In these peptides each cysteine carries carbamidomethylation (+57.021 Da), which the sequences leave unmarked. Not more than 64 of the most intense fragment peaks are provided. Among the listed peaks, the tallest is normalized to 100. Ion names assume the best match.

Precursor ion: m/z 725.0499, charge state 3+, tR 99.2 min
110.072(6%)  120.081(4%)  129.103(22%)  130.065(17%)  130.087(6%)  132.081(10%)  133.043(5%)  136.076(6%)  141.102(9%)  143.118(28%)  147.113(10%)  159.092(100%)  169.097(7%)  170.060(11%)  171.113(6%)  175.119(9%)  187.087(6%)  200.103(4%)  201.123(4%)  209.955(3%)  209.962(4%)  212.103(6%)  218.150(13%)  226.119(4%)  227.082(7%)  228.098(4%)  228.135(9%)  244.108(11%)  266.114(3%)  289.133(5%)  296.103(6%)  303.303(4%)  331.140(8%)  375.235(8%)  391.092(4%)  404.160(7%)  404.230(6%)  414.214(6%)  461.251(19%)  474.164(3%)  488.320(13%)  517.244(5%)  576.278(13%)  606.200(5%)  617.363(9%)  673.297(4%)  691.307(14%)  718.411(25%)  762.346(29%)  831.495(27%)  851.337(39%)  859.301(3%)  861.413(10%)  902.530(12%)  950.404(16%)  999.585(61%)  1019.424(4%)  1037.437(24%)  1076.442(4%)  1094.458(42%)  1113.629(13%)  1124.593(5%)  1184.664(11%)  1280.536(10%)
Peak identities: 175.119 (y1 +R), 375.235 (y3 +SL), 488.320 (y4 +L), 617.363 (y5 +E), 718.411 (y6 +T), 831.495 (y7 +L), 902.530 (y8 +A), 999.585 (y9 +P), 1113.629 (y10 +N), 1184.664 (y11 +A), 289.133 (b2 +CK), 404.160 (b3 +D), 517.244 (b4 +I), 691.307 (b6 +SS), 762.346 (b7 +A), 861.413 (b8 +V), 673.297 (b6-H2O), 133.043 (a1)
Sequence: CKDISSAVQANPALTELSLR (99%)
Mods: only the fixed ones
Formula: C91H157N27O32S
Precursor error: +3.2 ppm
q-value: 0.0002
Protein: Ribonuclease inhibitor (Rnh1, Q91VI7)
Residues: 40-59
Species: Mus musculus
Neutral mass: 2172.128 Da

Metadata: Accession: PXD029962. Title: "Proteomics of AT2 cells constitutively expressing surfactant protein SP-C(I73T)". Sampled organism(s): Mus musculus. The sample: strain: C57BL/6J; material: isolated lung alveolar type 2 cells; genotype: Sftpc I73T knock-in with Emc3 deletion in AT2 cells (I73T/CreERT;Emc3 flox/flox). Proteins were proteolysed with trypsin. The measurements used Q Exactive HF as the mass spectrometer and HCD for fragmentation.